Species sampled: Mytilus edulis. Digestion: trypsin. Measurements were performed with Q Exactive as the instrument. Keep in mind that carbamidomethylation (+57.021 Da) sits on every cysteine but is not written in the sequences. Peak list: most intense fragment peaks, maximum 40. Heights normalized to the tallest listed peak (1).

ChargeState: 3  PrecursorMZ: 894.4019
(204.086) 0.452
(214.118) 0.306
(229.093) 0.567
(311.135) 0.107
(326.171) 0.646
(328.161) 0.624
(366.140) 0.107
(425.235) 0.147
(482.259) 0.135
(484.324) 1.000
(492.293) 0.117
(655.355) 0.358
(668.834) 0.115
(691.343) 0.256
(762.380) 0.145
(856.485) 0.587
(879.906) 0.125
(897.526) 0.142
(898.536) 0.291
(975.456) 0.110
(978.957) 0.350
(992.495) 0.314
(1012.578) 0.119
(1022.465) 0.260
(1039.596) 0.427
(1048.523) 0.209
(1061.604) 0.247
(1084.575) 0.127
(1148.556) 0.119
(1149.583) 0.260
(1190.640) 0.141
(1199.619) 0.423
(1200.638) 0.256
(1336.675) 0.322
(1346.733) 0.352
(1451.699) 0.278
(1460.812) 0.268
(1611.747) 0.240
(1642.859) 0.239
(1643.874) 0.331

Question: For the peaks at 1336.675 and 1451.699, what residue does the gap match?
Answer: Here the gap is 115.024, a match for aspartate (D) with its residue mass of 115.027.

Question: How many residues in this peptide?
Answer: Peptide length = 22 residues.

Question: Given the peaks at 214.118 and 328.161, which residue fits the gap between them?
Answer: The match is asparagine (N): gap 114.043, residue mass 114.043.

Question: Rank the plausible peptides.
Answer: VNNYM(ox)SPTFCDHCGTLLYGLFR
Match probability: 99%

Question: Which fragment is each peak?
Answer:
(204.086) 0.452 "?"
(214.118) 0.306 "b2"
(229.093) 0.567 "?"
(311.135) 0.107 "b3-17"
(326.171) 0.646 "?"
(328.161) 0.624 "b3"
(366.140) 0.107 "?"
(425.235) 0.147 "?"
(482.259) 0.135 "?"
(484.324) 1.000 "?"
(492.293) 0.117 "y4"
(655.355) 0.358 "y5"
(668.834) 0.115 "y11(2+)"
(691.343) 0.256 "?"
(762.380) 0.145 "?"
(856.485) 0.587 "?"
(879.906) 0.125 "y14(2+)"
(897.526) 0.142 "?"
(898.536) 0.291 "?"
(975.456) 0.110 "?"
(978.957) 0.350 "y16(2+)"
(992.495) 0.314 "?"
(1012.578) 0.119 "?"
(1022.465) 0.260 "y17(2+)"
(1039.596) 0.427 "y9"
(1048.523) 0.209 "?"
(1061.604) 0.247 "?"
(1084.575) 0.127 "?"
(1148.556) 0.119 "?"
(1149.583) 0.260 "?"
(1190.640) 0.141 "?"
(1199.619) 0.423 "y10"
(1200.638) 0.256 "?"
(1336.675) 0.322 "y11"
(1346.733) 0.352 "?"
(1451.699) 0.278 "y12"
(1460.812) 0.268 "?"
(1611.747) 0.240 "y13"
(1642.859) 0.239 "?"
(1643.874) 0.331 "?"

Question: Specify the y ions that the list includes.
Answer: y4, y5, y9, y10, y11, y12, y13, y14, y16 and y17.